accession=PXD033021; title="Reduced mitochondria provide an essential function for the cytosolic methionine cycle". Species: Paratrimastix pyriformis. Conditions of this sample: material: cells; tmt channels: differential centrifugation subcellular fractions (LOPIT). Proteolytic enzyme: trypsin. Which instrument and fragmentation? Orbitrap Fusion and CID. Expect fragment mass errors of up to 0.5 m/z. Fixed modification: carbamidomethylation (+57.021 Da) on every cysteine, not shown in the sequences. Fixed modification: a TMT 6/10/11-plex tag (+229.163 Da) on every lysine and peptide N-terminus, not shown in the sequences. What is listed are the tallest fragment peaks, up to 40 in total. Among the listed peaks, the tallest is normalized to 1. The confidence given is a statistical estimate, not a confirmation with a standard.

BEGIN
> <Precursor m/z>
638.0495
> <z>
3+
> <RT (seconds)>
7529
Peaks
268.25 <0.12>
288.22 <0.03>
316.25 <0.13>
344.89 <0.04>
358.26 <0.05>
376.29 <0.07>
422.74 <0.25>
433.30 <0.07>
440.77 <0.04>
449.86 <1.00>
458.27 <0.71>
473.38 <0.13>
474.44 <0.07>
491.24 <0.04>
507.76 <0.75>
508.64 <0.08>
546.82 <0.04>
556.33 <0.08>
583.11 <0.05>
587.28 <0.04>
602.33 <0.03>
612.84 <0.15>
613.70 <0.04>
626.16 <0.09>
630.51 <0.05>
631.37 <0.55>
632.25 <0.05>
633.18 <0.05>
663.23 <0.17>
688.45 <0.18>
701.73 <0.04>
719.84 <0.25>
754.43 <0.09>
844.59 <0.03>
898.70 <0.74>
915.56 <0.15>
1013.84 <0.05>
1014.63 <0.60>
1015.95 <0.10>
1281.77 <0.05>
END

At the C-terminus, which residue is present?
Lysine, written K.

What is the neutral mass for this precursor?
Multiplying (m/z − 1.00728) by 3 gives a neutral mass of 1911.127 Da.

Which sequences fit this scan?
AMVAIEAVPLGPTGK
Reliability: 0.99
Alternatives: -

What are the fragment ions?
y4++ 316.25; y5++ 344.89; y1 376.29; b6++ 422.74; y2 433.30; y7-H2O++ 440.77; y7++ 449.86; b7++ 458.27; b8++ 507.76; b9++ 556.33; b4 602.33; b10++ 612.84; y4 631.37; y4 13C 632.25; y5 688.45; b6 844.59; y7 898.70; b7 915.56; b8 1014.63; b11 1281.77

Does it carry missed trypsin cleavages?
Missed cleavages: none.

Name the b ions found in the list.
b4, b6, b7, b8, b9, b10 and b11.

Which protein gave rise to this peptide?
Linear gramicidin synthase subunit C (PAPYR_2616, A0ABQ8UQN4), residues 4522 to 4536 (shared; other genes: 1).

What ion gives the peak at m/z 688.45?
m/z 688.45: y5, the last 5 residues (GPTGK), charge 1+.